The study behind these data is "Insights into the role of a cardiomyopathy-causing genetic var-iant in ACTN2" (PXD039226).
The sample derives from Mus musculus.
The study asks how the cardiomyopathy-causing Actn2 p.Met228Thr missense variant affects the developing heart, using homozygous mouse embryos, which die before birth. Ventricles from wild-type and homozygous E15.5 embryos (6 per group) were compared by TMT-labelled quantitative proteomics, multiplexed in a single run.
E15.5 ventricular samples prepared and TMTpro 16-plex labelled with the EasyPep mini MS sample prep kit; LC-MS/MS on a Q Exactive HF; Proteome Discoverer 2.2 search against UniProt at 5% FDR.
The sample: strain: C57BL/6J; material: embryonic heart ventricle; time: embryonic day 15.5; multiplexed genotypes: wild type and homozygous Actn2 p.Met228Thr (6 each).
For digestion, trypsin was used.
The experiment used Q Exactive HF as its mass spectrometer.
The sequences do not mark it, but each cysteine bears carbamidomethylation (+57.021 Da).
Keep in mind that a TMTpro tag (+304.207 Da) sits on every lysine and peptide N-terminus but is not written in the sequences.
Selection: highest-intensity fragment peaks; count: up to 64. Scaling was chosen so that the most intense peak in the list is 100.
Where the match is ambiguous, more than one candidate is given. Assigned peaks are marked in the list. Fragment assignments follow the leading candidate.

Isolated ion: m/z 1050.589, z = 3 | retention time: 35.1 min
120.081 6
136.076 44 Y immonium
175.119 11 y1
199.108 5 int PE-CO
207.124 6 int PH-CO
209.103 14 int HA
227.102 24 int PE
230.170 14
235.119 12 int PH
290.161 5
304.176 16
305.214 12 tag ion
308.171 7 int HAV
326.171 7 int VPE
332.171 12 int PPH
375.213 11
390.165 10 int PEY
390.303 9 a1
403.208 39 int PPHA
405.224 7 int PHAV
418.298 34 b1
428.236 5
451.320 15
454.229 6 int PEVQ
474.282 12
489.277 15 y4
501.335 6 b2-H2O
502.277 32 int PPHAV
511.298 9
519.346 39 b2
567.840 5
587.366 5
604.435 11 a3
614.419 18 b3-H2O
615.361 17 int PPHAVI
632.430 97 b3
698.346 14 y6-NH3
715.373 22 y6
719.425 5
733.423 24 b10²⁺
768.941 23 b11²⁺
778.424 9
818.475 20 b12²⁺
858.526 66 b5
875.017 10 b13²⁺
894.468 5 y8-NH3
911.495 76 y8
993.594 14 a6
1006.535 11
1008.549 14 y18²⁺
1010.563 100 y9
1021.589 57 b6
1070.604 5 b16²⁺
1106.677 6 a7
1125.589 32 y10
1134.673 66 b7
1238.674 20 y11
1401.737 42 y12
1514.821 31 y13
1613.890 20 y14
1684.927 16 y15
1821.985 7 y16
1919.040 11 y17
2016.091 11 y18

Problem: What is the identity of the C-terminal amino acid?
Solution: It is arginine (R).

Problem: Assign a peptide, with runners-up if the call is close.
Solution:
1. LTLPEYLPPHAVIYIDVPVPEVQSR	high

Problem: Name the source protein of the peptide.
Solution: NADH dehydrogenase [ubiquinone] 1 alpha subcomplex subunit 10, mitochondrial (Ndufa10, Q99LC3), residues 193 to 217.